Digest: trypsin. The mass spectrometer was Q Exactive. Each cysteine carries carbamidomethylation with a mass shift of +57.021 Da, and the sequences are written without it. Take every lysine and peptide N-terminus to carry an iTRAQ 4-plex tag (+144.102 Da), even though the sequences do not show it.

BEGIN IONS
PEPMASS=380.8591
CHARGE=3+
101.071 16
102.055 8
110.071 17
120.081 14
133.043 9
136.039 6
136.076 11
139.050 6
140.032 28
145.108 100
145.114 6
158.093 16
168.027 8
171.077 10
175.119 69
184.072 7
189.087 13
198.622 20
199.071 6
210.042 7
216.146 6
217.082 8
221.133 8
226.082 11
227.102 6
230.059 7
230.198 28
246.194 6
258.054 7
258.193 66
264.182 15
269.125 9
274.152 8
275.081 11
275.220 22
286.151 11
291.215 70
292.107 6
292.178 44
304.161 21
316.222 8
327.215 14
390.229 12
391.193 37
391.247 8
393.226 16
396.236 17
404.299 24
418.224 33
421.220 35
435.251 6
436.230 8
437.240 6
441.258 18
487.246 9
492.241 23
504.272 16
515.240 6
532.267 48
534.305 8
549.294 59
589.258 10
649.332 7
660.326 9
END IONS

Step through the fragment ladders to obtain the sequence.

The precursor, m/z 380.8591 with charge state 3+, has neutral mass 1139.555 Da.

Reading from the C-terminal end, the y series starts at water plus a proton (19.018):
y1 175.119: +156.101 = R
y2 304.161: +129.042 = E
y3 391.193: +87.032 = S
y4 492.241: +101.048 = T
Intact peptide (MH+) less the final y ion: 648.32 = an unresolved gap

b series, reading in from the N-terminus, initial value a proton (1.007):
b1 292.178: +291.171 = F with the terminal +144.10
b2 421.220: +129.042 = E
b3 534.305: +113.085 = L/I
b4 649.332: +115.027 = D

The peptide assignment is FELDTSER, for which the calculated mass is 1139.558 Da. The steps do not tell L from I, so the letters chosen there are not shown by the ladders.

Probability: 0.99
Fragment annotation: 175.119: y1, 304.161: y2, 391.193: y3, 492.241: y4, 292.178: b1, 421.220: b2, 534.305: b3, 649.332: b4, 158.093: y1-NH3, 286.151: y2-H2O, 589.258: y5-H2O, 264.182: a1, 393.226: a2, 102.055: imm E, 120.081: imm F, 145.108: whole tag